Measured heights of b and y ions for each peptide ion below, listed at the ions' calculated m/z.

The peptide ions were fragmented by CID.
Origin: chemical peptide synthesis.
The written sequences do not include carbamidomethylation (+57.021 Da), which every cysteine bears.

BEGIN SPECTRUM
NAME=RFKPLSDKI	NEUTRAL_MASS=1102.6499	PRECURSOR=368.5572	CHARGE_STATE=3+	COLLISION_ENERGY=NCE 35
844.468 <0.06> (b7)
800.488 <0.01> (y7)
729.441 <0.01> (b6)
672.393 <0.05> (y6)
642.409 <0.02> (b5)
575.340 <0.09> (y5)
529.325 <0.01> (b4)
486.785 <1.00> (b8++)
474.282 <0.02> (y8++)
462.256 <0.24> (y4)
432.272 <0.52> (b3)
422.737 <0.47> (b7++)
375.224 <0.01> (y3)
336.700 <0.50> (y6++)
321.708 <0.28> (b5++)
304.177 <0.11> (b2)
288.174 <0.02> (y5++)
265.166 <0.16> (b4++)
260.197 <0.10> (y2)
216.640 <0.02> (b3++)
188.116 <0.01> (y3++)
152.592 <0.01> (b2++)
132.102 <0.11> (y1)
END SPECTRUM

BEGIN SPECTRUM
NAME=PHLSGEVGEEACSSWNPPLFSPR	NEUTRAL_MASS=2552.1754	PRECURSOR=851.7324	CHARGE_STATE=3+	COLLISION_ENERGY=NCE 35
1740.728 <0.06> (b16)
1647.758 <0.01> (y14)
1626.685 <0.01> (b15)
1518.716 <0.01> (y13)
1447.679 <0.01> (y12)
1440.606 <0.03> (b14)
1353.574 <0.02> (b13)
1287.648 <0.02> (y11)
1266.542 <0.04> (b12)
1228.569 <0.02> (y22++)
1200.616 <0.04> (y10)
1160.039 <0.04> (y21++)
1141.513 <0.14> (b21++)
1113.584 <0.10> (y9)
1106.511 <0.07> (b11)
1103.497 <0.03> (y20++)
1097.997 <0.39> (b20++)
1059.981 <0.04> (y19++)
1035.474 <0.08> (b10)
1031.470 <0.02> (y18++)
1024.463 <0.15> (b19++)
927.505 <0.33> (y8)
919.394 <0.06> (b17++)
917.415 <0.02> (y16++)
906.432 <0.05> (b9)
888.904 <0.03> (y15++)
870.868 <0.63> (b16++)
824.383 <0.19> (y14++)
813.846 <1.00> (b15++)
813.462 <1.00> (y7)
777.389 <0.10> (b8)
759.862 <0.09> (y13++)
724.343 <0.08> (y12++)
720.807 <0.10> (b14++)
720.367 <0.10> (b7)
716.409 <0.21> (y6)
677.291 <0.05> (b13++)
644.328 <0.03> (y11++)
633.775 <0.05> (b12++)
621.299 <0.06> (b6)
619.356 <0.05> (y5)
600.812 <0.02> (y10++)
557.296 <0.05> (y9++)
553.759 <0.02> (b11++)
518.241 <0.03> (b10++)
506.272 <0.09> (y4)
492.257 <0.02> (b5)
464.256 <0.06> (y8++)
453.719 <0.01> (b9++)
435.235 <0.01> (b4)
407.235 <0.26> (y7++)
389.198 <0.02> (b8++)
359.204 <0.14> (y3)
358.708 <0.03> (y6++)
348.203 <0.02> (b3)
311.153 <0.01> (b6++)
310.182 <0.01> (y5++)
272.172 <0.02> (y2)
END SPECTRUM

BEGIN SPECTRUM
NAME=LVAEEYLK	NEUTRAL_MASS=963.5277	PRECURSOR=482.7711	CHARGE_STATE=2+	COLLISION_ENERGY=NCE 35
851.451 <0.03> (y7)
818.429 <0.02> (b7)
752.383 <1.00> (y6)
705.345 <0.01> (b6)
681.345 <0.06> (y5)
552.303 <0.02> (y4)
542.282 <0.01> (b5)
426.229 <0.01> (y7++)
423.260 <0.01> (y3)
413.239 <0.01> (b4)
376.695 <0.01> (y6++)
341.176 <0.01> (y5++)
284.197 <0.02> (b3)
276.655 <0.01> (y4++)
260.197 <0.01> (y2)
213.160 <0.22> (b2)
147.113 <0.01> (y1)
END SPECTRUM

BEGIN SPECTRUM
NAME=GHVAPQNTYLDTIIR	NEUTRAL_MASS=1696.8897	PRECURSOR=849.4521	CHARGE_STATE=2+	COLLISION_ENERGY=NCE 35
1523.785 <0.03> (b14)
1503.817 <0.12> (y13)
1410.701 <0.01> (b13)
1404.748 <0.36> (y12)
1333.711 <1.00> (y11)
1297.617 <0.01> (b12)
1236.658 <0.02> (y10)
1196.569 <0.11> (b11)
1108.600 <0.04> (y9)
1081.542 <0.03> (b10)
994.557 <0.05> (y8)
968.458 <0.03> (b9)
893.509 <0.05> (y7)
820.941 <0.06> (y14++)
805.395 <0.03> (b8)
762.396 <0.01> (b14++)
752.412 <0.04> (y13++)
730.446 <0.04> (y6)
705.854 <0.01> (b13++)
704.347 <0.04> (b7)
702.878 <0.09> (y12++)
667.359 <0.21> (y11++)
649.312 <0.01> (b12++)
617.362 <0.04> (y5)
590.305 <0.02> (b6)
541.275 <0.01> (b10++)
502.335 <0.16> (y4)
484.733 <0.01> (b9++)
462.246 <0.01> (b5)
447.258 <0.01> (y7++)
403.201 <0.01> (b8++)
401.287 <0.01> (y3)
365.193 <0.27> (b4)
294.156 <0.25> (b3)
288.203 <0.01> (y2)
END SPECTRUM

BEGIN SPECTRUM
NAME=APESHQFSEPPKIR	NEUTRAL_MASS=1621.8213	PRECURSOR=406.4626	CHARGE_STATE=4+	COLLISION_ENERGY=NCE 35
826.478 <0.01> (y7)
797.358 <0.01> (b7)
668.320 <0.01> (b12++)
663.352 <0.03> (y11++)
650.289 <0.01> (b6)
619.836 <0.02> (y10++)
610.404 <0.04> (y5)
551.306 <0.11> (y9++)
517.935 <1.00> (y13+++)
513.351 <0.05> (y4)
507.220 <0.13> (b9++)
487.277 <0.22> (y8++)
485.584 <0.77> (y12+++)
483.577 <0.01> (b13+++)
442.698 <0.18> (b8++)
442.570 <0.18> (y11+++)
416.298 <0.01> (y3)
413.743 <0.07> (y7++)
413.560 <0.07> (y10+++)
399.182 <0.03> (b7++)
370.227 <0.03> (y6++)
325.648 <0.07> (b6++)
305.705 <0.55> (y5++)
298.140 <0.03> (b3)
288.203 <0.01> (y2)
276.164 <0.01> (y7+++)
261.619 <0.03> (b5++)
257.179 <0.01> (y4++)
204.139 <0.01> (y5+++)
175.119 <0.04> (y1)
169.097 <0.08> (b2)
END SPECTRUM

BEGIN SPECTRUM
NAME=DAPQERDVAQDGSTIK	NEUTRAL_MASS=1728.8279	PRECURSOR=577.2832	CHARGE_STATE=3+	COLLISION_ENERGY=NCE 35
1033.516 <0.01> (y10)
982.459 <0.06> (b9)
918.489 <0.01> (y9)
911.422 <0.09> (b8)
819.421 <0.31> (y8)
812.353 <0.06> (b7)
792.368 <0.04> (b15++)
772.389 <1.00> (y14++)
748.384 <0.31> (y7)
735.826 <0.03> (b14++)
723.863 <0.07> (y13++)
697.326 <0.01> (b6)
685.303 <0.03> (b13++)
659.833 <0.09> (y12++)
641.787 <0.03> (b12++)
620.325 <0.25> (y6)
613.276 <0.14> (b11++)
595.312 <0.06> (y11++)
555.762 <0.32> (b10++)
541.225 <0.05> (b5)
517.262 <0.01> (y10++)
505.298 <0.14> (y5)
491.733 <0.52> (b9++)
459.748 <0.03> (y9++)
456.215 <0.32> (b8++)
448.277 <0.04> (y4)
412.183 <0.02> (b4)
410.214 <0.13> (y8++)
406.680 <0.04> (b7++)
374.695 <0.11> (y7++)
361.245 <0.01> (y3)
349.167 <0.02> (b6++)
310.666 <0.01> (y6++)
284.124 <0.01> (b3)
260.197 <0.01> (y2)
187.071 <0.04> (b2)
181.126 <0.01> (y3++)
END SPECTRUM

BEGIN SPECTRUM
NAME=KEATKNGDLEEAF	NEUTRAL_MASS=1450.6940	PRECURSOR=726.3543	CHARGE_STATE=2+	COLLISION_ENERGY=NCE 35
1323.606 <0.11> (y12)
1286.622 <0.02> (b12)
1215.585 <0.04> (b11)
1194.564 <0.10> (y11)
1123.527 <0.06> (y10)
1086.543 <0.18> (b10)
1022.479 <0.05> (y9)
957.500 <0.13> (b9)
894.384 <0.05> (y8)
844.416 <0.21> (b8)
780.341 <0.01> (y7)
729.389 <0.01> (b7)
672.367 <0.04> (b6)
662.307 <0.01> (y12++)
643.815 <1.00> (b12++)
608.296 <0.40> (b11++)
608.293 <0.40> (y5)
562.267 <0.01> (y10++)
558.325 <0.10> (b5)
543.775 <0.06> (b10++)
495.209 <0.02> (y4)
479.254 <0.02> (b9++)
430.230 <0.05> (b4)
422.712 <0.01> (b8++)
366.166 <0.02> (y3)
336.687 <0.01> (b6++)
329.182 <0.05> (b3)
258.145 <0.03> (b2)
237.123 <0.02> (y2)
END SPECTRUM

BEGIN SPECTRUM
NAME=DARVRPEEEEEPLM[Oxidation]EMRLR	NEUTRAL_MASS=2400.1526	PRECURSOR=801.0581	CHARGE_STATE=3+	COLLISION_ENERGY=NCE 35
1957.863 <0.01> (b16)
1826.823 <0.01> (b15)
1577.730 <0.01> (y12)
1550.745 <0.01> (b13)
1448.687 <0.01> (y11)
1437.661 <0.01> (b12)
1340.608 <0.06> (b11)
1319.645 <0.01> (y10)
1211.565 <0.08> (b10)
1190.602 <0.02> (y9)
1143.570 <0.04> (y18++)
1114.028 <0.24> (b18++)
1082.522 <0.11> (b9)
1061.559 <0.09> (y8)
1057.486 <0.05> (b17++)
1030.001 <0.07> (y16++)
980.467 <0.48> (y15++)
964.507 <0.06> (y7)
953.480 <0.11> (b8)
902.416 <0.18> (y14++)
851.423 <0.05> (y6)
849.394 <0.04> (b14++)
824.437 <0.10> (b7)
789.369 <1.00> (y12++)
775.876 <0.32> (b13++)
724.847 <0.22> (y11++)
719.334 <0.09> (b12++)
704.387 <0.08> (y5)
695.395 <0.05> (b6)
670.807 <0.23> (b11++)
660.326 <0.15> (y10++)
606.286 <0.13> (b10++)
598.342 <0.06> (b5)
595.805 <0.20> (y9++)
575.345 <0.12> (y4)
541.765 <0.05> (b9++)
531.283 <0.26> (y8++)
482.757 <0.03> (y7++)
477.244 <0.04> (b8++)
444.304 <0.02> (y3)
442.241 <0.02> (b4)
426.215 <0.03> (y6++)
412.722 <0.05> (b7++)
352.697 <0.02> (y5++)
348.201 <0.01> (b6++)
343.172 <0.02> (b3)
288.203 <0.04> (y2)
288.176 <0.04> (y4++)
END SPECTRUM

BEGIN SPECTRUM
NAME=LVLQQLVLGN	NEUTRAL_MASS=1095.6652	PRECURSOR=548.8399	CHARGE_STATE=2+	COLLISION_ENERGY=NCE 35
983.588 <0.01> (y9)
964.619 <0.17> (b9)
907.598 <0.51> (b8)
884.520 <0.01> (y8)
794.513 <1.00> (b7)
771.436 <0.07> (y7)
695.445 <0.40> (b6)
643.377 <0.11> (y6)
582.361 <0.20> (b5)
515.319 <0.21> (y5)
454.302 <0.12> (b4)
402.235 <0.35> (y4)
326.244 <0.03> (b3)
303.166 <0.58> (y3)
213.160 <0.03> (b2)
190.082 <0.16> (y2)
END SPECTRUM

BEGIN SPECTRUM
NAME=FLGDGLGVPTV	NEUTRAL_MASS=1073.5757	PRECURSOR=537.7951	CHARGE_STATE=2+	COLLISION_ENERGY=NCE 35
957.504 <0.06> (b10)
927.515 <0.01> (y10)
856.456 <0.02> (b9)
814.430 <0.05> (y9)
759.404 <1.00> (b8)
757.409 <0.01> (y8)
660.335 <0.04> (b7)
642.382 <0.04> (y7)
603.314 <0.24> (b6)
585.361 <0.02> (y6)
490.230 <0.04> (b5)
472.277 <0.16> (y5)
433.208 <0.03> (b4)
415.255 <0.05> (y4)
318.181 <0.01> (b3)
316.187 <0.83> (y3)
261.160 <0.03> (b2)
219.134 <0.03> (y2)
END SPECTRUM

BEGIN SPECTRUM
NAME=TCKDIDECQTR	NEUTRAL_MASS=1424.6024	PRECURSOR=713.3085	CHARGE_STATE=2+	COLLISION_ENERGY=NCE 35
1251.498 <0.04> (b10)
1164.531 <0.34> (y9)
1150.450 <0.01> (b9)
1036.436 <1.00> (y8)
1022.392 <0.01> (b8)
921.409 <0.45> (y7)
862.361 <0.12> (b7)
808.325 <0.76> (y6)
733.319 <0.37> (b6)
693.298 <0.90> (y5)
662.785 <0.17> (y10++)
626.253 <0.02> (b10++)
618.292 <0.35> (b5)
582.769 <0.66> (y9++)
564.256 <0.22> (y4)
505.208 <0.20> (b4)
404.666 <0.03> (y6++)
404.225 <0.03> (y3)
390.181 <0.09> (b3)
276.167 <0.05> (y2)
262.086 <0.19> (b2)
END SPECTRUM

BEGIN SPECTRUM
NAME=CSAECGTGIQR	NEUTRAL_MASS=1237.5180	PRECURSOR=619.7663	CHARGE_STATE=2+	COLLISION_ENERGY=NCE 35
1078.495 <0.04> (y10)
1064.414 <0.10> (b10)
991.463 <0.47> (y9)
936.355 <0.14> (b9)
920.425 <0.53> (y8)
823.271 <0.03> (b8)
791.383 <1.00> (y7)
766.249 <0.11> (b7)
665.202 <0.04> (b6)
631.352 <0.65> (y6)
608.180 <0.17> (b5)
574.331 <0.18> (y5)
539.751 <0.03> (y10++)
496.235 <0.06> (y9++)
473.283 <0.50> (y4)
460.716 <0.01> (y8++)
448.150 <0.30> (b4)
416.262 <0.10> (y3)
396.195 <0.03> (y7++)
319.107 <0.26> (b3)
316.180 <0.01> (y6++)
303.178 <0.29> (y2)
248.070 <0.17> (b2)
175.119 <0.02> (y1)
END SPECTRUM